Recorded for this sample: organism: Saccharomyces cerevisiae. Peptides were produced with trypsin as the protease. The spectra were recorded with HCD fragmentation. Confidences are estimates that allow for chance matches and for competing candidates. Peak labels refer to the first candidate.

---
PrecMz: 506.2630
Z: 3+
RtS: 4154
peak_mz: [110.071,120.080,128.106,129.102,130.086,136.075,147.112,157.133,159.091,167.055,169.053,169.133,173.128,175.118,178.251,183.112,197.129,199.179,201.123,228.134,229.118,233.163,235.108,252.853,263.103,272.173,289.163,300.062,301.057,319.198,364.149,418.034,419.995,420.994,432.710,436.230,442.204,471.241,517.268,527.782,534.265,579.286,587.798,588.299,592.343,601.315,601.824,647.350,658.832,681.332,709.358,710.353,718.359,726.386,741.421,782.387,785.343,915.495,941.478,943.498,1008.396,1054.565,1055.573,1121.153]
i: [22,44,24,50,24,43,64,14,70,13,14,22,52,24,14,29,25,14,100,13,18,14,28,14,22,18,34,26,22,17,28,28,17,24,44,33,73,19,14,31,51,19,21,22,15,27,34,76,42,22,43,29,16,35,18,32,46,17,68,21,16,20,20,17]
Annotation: 147.112 -> y1 +K, 726.386 -> y6, 941.478 -> y8 +SQ, 471.241 -> y8 2+, 1054.565 -> y9 +L, 527.782 -> y9 2+, 601.315 -> y10 2+ +F, 658.832 -> y11 2+ +D, 709.358 -> y12 2+ +T, 201.123 -> b2 +VT, 129.102 -> y1-H2O, 130.086 -> y1-NH3, 183.112 -> b2-H2O, 173.128 -> a2, 364.149 -> int(TDF), 110.071 -> H immonium, 120.080 -> F immonium, 1055.573 -> y9 13C
Proposed sequence: VTDFLSQHQNSIK (prob. 99%)
Chemical formula: C66H105N19O22
Monoisotopic mass: 1515.7682 Da
Bond coverage: 7 of 12
Neutral mass: 1515.767 Da
Order not shown by the fragments: S6-Q7, H8-I12